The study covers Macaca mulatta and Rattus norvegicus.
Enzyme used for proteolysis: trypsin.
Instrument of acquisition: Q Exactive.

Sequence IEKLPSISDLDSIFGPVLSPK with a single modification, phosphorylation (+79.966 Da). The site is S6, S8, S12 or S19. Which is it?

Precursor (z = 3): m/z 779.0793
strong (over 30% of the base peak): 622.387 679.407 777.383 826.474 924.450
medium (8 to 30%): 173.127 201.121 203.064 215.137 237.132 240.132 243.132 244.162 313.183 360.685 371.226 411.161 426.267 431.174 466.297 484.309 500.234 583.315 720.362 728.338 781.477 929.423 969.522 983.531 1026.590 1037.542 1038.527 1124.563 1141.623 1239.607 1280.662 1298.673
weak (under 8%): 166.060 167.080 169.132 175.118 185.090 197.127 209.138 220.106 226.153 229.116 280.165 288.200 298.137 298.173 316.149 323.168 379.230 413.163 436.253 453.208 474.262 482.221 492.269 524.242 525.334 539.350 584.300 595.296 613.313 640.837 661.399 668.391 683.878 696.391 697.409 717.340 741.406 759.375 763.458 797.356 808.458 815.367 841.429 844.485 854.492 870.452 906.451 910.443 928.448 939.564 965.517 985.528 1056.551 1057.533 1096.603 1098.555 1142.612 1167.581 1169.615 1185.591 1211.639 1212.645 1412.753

The modified residue is S19: IEKLPSISDLDSIFGPVLS[Phospho]PK. For y6 at 720.362, y7 at 777.383 and y8 at 924.450, S19 gives a match and placement on S12 gives none. Judged by y6 at 720.362, y7 at 777.383 and y8 at 924.450, the fit is to S19 and not to S8. S19 accounts for y6 at 720.362, y7 at 777.383 and y8 at 924.450, which S6 cannot do.

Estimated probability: 0.99
Peak assignments: 167.08 -> int(PS-H2O) | 169.13 -> int(PV-CO) | 173.13 -> int(SI-CO) | 185.09 -> int(PS) | 197.13 -> int(PV) | 201.12 -> int(SI) | 203.06 -> int(SD) | 215.14 -> a2 | 226.15 -> y2-H2O | 229.12 -> int(DL) | 243.13 -> b2 | 244.16 -> y2 | 280.17 -> int(LPS-H2O) | 298.14 -> int(ISD-H2O) | 298.17 -> int(LPS) | 313.18 -> y3-H3PO4 | 316.15 -> int(ISD) | 360.69 -> y6^2+ | 371.23 -> b3 | 411.16 -> y3 | 426.27 -> y4-H3PO4 | 431.17 -> int(SDLD) | 466.30 -> b4-H2O | 484.31 -> b4 | 492.27 -> b9^2+ | 500.23 -> int(PSISD) | 524.24 -> y4 | 525.33 -> y5-H3PO4 | 613.31 -> int(PSISDL) | 622.39 -> y6-H3PO4 | 640.84 -> b12-H2O^2+ | 668.39 -> b6 | 679.41 -> y7-H3PO4 | 720.36 -> y6 | 759.38 -> y7-H2O | 763.46 -> b7-H2O | 777.38 -> y7 | 781.48 -> b7 | 826.47 -> y8-H3PO4 | 924.45 -> y8 | 939.56 -> y9-H3PO4 | 965.52 -> b9-H2O | 983.53 -> b9 | 1026.59 -> y10-H3PO4 | 1037.54 -> y9 | 1038.53 -> y19-NH3^2+ | 1124.56 -> y10 | 1141.62 -> y11-H3PO4 | 1211.64 -> b11 | 1212.65 -> b11 isotope | 1280.66 -> b12-H2O | 1298.67 -> b12